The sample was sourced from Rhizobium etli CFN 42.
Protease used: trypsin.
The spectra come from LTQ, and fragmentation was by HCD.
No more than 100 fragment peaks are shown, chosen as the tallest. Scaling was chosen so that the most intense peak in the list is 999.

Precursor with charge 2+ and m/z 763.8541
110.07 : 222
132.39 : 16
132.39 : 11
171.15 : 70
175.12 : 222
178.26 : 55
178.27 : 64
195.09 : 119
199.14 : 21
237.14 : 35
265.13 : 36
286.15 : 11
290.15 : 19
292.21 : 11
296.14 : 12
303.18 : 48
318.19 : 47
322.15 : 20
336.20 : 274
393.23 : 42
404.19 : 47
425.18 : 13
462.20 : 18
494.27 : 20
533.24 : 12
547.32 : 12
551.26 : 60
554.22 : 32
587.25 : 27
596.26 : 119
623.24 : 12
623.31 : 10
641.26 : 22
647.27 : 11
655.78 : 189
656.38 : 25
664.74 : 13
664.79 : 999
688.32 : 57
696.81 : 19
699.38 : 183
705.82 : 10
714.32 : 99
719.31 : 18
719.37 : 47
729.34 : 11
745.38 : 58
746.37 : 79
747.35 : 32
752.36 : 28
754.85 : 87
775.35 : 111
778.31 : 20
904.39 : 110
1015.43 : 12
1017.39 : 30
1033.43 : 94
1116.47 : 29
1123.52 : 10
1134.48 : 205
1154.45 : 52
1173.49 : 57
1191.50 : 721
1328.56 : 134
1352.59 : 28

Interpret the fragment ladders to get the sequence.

The precursor ion at m/z 763.8541 carries charge 2+, so its neutral mass is 1525.694 Da.

In the y series, reading runs from the C-terminus and begins at water plus a proton (19.018):
y1 175.12: +156.10 = R
y2 290.15: +115.03 = D
y3 404.19: +114.04 = N
y4 551.26: +147.07 = F
y5 688.32: +137.06 = H
y6 775.35: +87.03 = S
y7 904.39: +129.04 = E
y8 1033.43: +129.04 = E
y9 1134.48: +101.05 = T
y10 1191.50: +57.02 = G
y11 1328.56: +137.06 = H
Interval from the last y ion to the full peptide (MH+): 198.14 = maybe V + V

b ladder (N-terminus first), start = proton (1.007):
b2 199.14: +198.13 = maybe V + V
b3 336.20: +137.06 = H
b4 393.23: +57.03 = G
b5 494.27: +101.04 = T
b6 623.31: +129.04 = E
b7 752.36: +129.05 = E
b(n) 1123.52: +371.16 = an unread stretch
b(n) 1352.59: +229.07 = possibly D + N
Subtract the last b ion from the whole peptide (MH+, less water): 156.10 = R

From these steps alone: [gap 198.13]HGTEESHFNDR.

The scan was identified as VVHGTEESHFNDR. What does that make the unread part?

The gap of 198.13 is VV, calculated 198.137.
Its calculated mass is 1525.691 Da, and the precursor gives 1525.694.

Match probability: 0.99
Peak identities: 110.07 -> H immonium, 171.15 -> a2, 175.12 -> y1, 195.09 -> int(HG), 199.14 -> b2, 237.14 -> int(VH), 290.15 -> y2, 296.14 -> int(HGT), 318.19 -> b3-H2O, 336.20 -> b3, 393.23 -> b4, 404.19 -> y3, 425.18 -> int(HGTE), 494.27 -> b5, 551.26 -> y4, 587.25 -> y10-H2O(2+), 596.26 -> y10(2+), 623.31 -> b6, 655.78 -> y11-H2O(2+), 664.79 -> y11(2+), 688.32 -> y5, 714.32 -> y12(2+), 752.36 -> b7, 754.85 -> precursor-H2O(2+), 775.35 -> y6, 904.39 -> y7, 1015.43 -> y8-H2O, 1033.43 -> y8, 1116.47 -> y9-H2O, 1123.52 -> b10, 1134.48 -> y9, 1173.49 -> y10-H2O, 1191.50 -> y10, 1328.56 -> y11, 1352.59 -> b12